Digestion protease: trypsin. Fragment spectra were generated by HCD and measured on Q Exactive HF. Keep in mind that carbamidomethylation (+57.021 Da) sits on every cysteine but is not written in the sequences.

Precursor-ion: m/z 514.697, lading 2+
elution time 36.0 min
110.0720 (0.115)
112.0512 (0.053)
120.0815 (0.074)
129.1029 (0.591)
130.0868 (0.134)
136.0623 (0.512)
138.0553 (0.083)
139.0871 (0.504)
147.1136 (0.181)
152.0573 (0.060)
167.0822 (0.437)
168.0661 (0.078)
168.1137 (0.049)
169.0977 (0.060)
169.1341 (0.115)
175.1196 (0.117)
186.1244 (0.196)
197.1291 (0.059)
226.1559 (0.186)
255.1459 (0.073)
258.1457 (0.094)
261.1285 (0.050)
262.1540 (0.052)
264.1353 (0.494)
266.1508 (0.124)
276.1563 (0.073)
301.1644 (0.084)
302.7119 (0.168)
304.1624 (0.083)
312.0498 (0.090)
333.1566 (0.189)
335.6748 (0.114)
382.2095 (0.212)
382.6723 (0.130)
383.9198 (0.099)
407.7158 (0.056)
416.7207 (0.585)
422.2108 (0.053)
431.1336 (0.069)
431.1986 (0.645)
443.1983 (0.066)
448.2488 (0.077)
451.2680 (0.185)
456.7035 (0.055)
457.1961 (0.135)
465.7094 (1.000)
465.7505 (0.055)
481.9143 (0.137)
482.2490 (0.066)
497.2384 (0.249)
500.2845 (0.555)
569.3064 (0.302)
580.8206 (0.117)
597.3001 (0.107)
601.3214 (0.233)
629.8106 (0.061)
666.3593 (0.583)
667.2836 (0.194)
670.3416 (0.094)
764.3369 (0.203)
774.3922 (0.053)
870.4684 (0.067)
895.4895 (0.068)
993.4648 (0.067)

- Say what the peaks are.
  465.7094: precursor-H3PO4^2, 431.1986: y(7)^2, 666.3593: y(6)-H3PO4, 500.2845: y(4), 264.1353: b(3)-H3PO4, 167.0822: b(2)-H3PO4, 569.3064: y(5)-H3PO4, 382.2095: y(7)-H3PO4^2, 764.3369: y(6), 667.2836: y(5), 382.6723: y(6)^2, 175.1196: y(1), 169.1341: int(PV-CO), 304.1624: y(2), 431.1336: b(4)-H3PO4, 197.1291: int(PV)

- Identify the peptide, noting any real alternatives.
  S[Phospho]PPS[Phospho]PVER, 99%

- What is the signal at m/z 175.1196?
  The ion at m/z 175.1196 is y(1), corresponding to the last residue (R), charge 1+.

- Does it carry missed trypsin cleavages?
  Missed cleavages: none.

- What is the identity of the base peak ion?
  What appears at m/z 465.7094 is precursor-H3PO4^2, namely the whole peptide after loss of phosphoric acid.

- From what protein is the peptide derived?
  A-kinase anchor protein 12 (AKAP12, Q02952), residues 1328 to 1335.